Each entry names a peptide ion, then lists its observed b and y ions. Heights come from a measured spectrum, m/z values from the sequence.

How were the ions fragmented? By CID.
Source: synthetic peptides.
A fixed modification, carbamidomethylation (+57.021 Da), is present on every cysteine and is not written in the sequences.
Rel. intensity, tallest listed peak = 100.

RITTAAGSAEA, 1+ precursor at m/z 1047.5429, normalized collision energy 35
472.288,2 <b4>
505.225,1 <y6>
543.325,2 <b5>
614.362,2 <b6>
671.383,4 <b7>
758.416,5 <b8>
829.453,15 <b9>
958.495,100 <b10>

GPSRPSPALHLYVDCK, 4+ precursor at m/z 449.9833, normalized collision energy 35
155.081,2 <b2>
291.653,5 <b6²⁺>
307.143,17 <y2>
334.182,2 <b10³⁺>
371.877,3 <b11³⁺>
375.698,1 <b8²⁺>
398.215,2 <b4>
399.197,3 <y6²⁺>
405.878,10 <y10³⁺>
422.170,3 <y3>
426.231,2 <b12³⁺>
432.240,4 <b9²⁺>
467.239,3 <y12³⁺>
497.597,17 <b14³⁺>
500.770,5 <b10²⁺>
519.273,2 <y13³⁺>
521.239,3 <y4>
524.268,3 <y8²⁺>
548.284,100 <y14³⁺>
557.312,3 <b11²⁺>
559.787,3 <y9²⁺>
580.635,3 <y15³⁺>
582.299,3 <b6>
608.313,17 <y10²⁺>
638.844,6 <b12²⁺>
651.829,2 <y11²⁺>
684.302,4 <y5>
688.378,3 <b13²⁺>
700.356,2 <y12²⁺>
797.386,1 <y6>

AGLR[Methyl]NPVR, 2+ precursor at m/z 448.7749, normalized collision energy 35
175.119,57 <y1>
242.150,3 <b3>
312.185,10 <b6²⁺>
328.204,2 <y5²⁺>
361.719,4 <b7²⁺>
371.240,19 <y3>
384.746,5 <y6²⁺>
412.267,17 <b4>
413.256,3 <y7²⁺>
485.283,34 <y4>
526.310,17 <b5>
623.362,3 <b6>
722.431,100 <b7>

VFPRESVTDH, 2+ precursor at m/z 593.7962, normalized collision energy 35
247.144,6 <b2>
271.104,9 <y2>
372.151,9 <y3>
471.220,100 <y4>
500.298,3 <b4>
544.262,15 <y9²⁺>
558.252,5 <y5>
629.341,4 <b5>
687.294,3 <y6>
716.373,4 <b6>
815.441,19 <b7>
843.396,2 <y7>
916.489,16 <b8>
940.448,39 <y8>
1031.516,73 <b9>

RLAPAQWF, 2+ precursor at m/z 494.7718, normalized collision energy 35
166.086,16 <y1>
270.192,3 <b2>
319.193,3 <b6²⁺>
341.230,35 <b3>
352.166,51 <y2>
412.232,86 <b7²⁺>
438.282,2 <b4>
480.224,5 <y3>
509.319,6 <b5>
637.378,100 <b6>
648.314,29 <y5>
719.351,3 <y6>
823.457,44 <b7>

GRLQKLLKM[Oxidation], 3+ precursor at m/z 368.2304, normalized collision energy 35
166.053,47 <y1>
214.130,17 <b2>
228.140,8 <b4²⁺>
260.662,50 <y4²⁺>
292.187,6 <b5²⁺>
294.148,31 <y2>
324.709,14 <y5²⁺>
327.214,28 <b3>
348.729,100 <b6²⁺>
405.271,14 <b7²⁺>
407.232,92 <y3>
445.281,8 <y7²⁺>
455.272,64 <b4>
469.319,78 <b8²⁺>
520.316,64 <y4>
583.367,53 <b5>
648.411,8 <y5>
696.452,6 <b6>
809.536,11 <b7>

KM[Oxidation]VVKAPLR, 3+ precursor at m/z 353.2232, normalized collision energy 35
175.119,4 <y1>
193.132,49 <y3²⁺>
228.650,68 <y4²⁺>
276.138,100 <b2>
288.203,13 <y2>
292.698,9 <y5²⁺>
337.207,34 <b6²⁺>
385.256,66 <y3>
385.733,15 <b7²⁺>
391.766,4 <y7²⁺>
442.275,6 <b8²⁺>
456.293,32 <y4>
465.284,19 <y8²⁺>
474.274,13 <b4>
602.369,13 <b5>
673.407,2 <b6>

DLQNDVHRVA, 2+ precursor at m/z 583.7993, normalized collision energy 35
229.118,5 <b2>
291.180,1 <y5²⁺>
345.224,38 <y3>
357.177,4 <b3>
405.714,2 <y7²⁺>
411.691,2 <b7²⁺>
469.744,12 <y8²⁺>
471.220,3 <b4>
482.283,50 <y4>
489.741,100 <b8²⁺>
526.286,42 <y9²⁺>
539.275,35 <b9²⁺>
586.247,4 <b5>
685.315,6 <b6>
696.379,17 <y6>
810.422,38 <y7>
822.374,24 <b7>
938.480,8 <y8>
978.475,6 <b8>

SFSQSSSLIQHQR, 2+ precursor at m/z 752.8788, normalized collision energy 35
235.108,9 <b2>
303.178,20 <y2>
322.140,3 <b3>
397.735,1 <y6²⁺>
440.236,49 <y3>
441.251,8 <y7²⁺>
450.198,3 <b4>
484.767,4 <y8²⁺>
528.283,8 <y9²⁺>
537.230,10 <b5>
568.295,100 <y4>
592.313,11 <y10²⁺>
601.794,1 <b11²⁺>
624.262,4 <b6>
635.829,96 <y11²⁺>
665.823,3 <b12²⁺>
681.379,60 <y5>
709.363,11 <y12²⁺>
711.294,3 <b7>
794.463,28 <y6>
824.378,7 <b8>
881.495,45 <y7>
937.463,10 <b9>
968.527,57 <y8>
1055.559,69 <y9>
1065.521,6 <b10>
1183.618,8 <y10>
1202.580,24 <b11>
1270.650,11 <y11>
1330.639,13 <b12>

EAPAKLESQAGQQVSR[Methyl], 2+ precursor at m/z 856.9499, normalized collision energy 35
276.167,4 <y2>
369.177,5 <b4>
375.235,2 <y3>
477.748,2 <b9²⁺>
487.754,39 <y9²⁺>
497.272,3 <b5>
503.294,5 <y4>
513.267,1 <b10²⁺>
552.276,3 <y10²⁺>
605.807,2 <b12²⁺>
608.818,1 <y11²⁺>
610.356,8 <b6>
631.352,7 <y5>
669.836,4 <b13²⁺>
672.865,11 <y12²⁺>
688.374,28 <y6>
708.384,2 <y13²⁺>
739.398,14 <b7>
756.910,100 <y14²⁺>
759.411,24 <y7>
762.886,7 <b15²⁺>
792.429,43 <y15²⁺>
826.430,15 <b8>
887.469,8 <y8>
954.489,6 <b9>
974.501,45 <y9>
1025.526,4 <b10>
1103.544,44 <y10>
1210.606,2 <b12>
1216.628,40 <y11>
1338.665,2 <b13>
1344.723,3 <y12>
1415.760,1 <y13>
1437.733,4 <b14>
1524.765,1 <b15>

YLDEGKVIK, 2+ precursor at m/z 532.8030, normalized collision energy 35
244.184,1 <y4²⁺>
260.197,4 <y2>
272.694,1 <y5²⁺>
277.155,20 <b2>
337.216,2 <y6²⁺>
359.265,3 <y3>
392.182,10 <b3>
394.729,11 <y7²⁺>
403.208,3 <b7²⁺>
451.271,16 <y8²⁺>
487.360,5 <y4>
521.224,3 <b4>
544.382,12 <y5>
673.424,16 <y6>
706.341,2 <b6>
788.451,100 <y7>
805.409,7 <b7>
901.535,11 <y8>
918.493,16 <b8>

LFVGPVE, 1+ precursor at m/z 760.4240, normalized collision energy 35
247.129,2 <y2>
344.182,33 <y3>
401.203,61 <y4>
417.250,2 <b4>
500.271,100 <y5>
514.302,7 <b5>
613.371,63 <b6>
647.340,11 <y6>